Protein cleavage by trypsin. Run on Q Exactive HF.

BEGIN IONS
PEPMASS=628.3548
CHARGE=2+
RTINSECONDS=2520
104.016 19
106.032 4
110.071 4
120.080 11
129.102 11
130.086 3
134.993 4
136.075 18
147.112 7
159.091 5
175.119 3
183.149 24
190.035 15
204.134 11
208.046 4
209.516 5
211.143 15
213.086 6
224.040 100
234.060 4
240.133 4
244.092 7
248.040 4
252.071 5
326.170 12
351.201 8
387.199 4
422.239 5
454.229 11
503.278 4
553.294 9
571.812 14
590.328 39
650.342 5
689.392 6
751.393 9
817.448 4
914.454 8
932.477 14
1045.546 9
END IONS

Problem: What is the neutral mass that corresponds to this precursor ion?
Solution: M = (m/z − 1.00728) × 2 = 1254.695 Da.

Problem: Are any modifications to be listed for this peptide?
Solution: None.

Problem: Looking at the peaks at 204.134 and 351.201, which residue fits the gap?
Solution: They sit 147.067 apart, and that matches phenylalanine (F) (residue mass 147.068).

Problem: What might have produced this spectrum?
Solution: IPLDQVPAAFGK (very high, 99%)

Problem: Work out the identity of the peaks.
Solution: 120.08 -> immonium F | 129.10 -> y1-H2O | 130.09 -> y1-NH3 | 147.11 -> y1 | 183.15 -> a2 | 204.13 -> y2 | 211.14 -> b2 | 240.13 -> int. PAA | 326.17 -> int. PLD | 351.20 -> y3 | 387.20 -> int. PAAF | 422.24 -> y4 | 454.23 -> int. PLDQ | 553.29 -> int. PLDQV | 571.81 -> y11^2 | 590.33 -> y6 | 689.39 -> y7 | 817.45 -> y8 | 932.48 -> y9

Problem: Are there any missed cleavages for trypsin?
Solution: Missed sites: 0.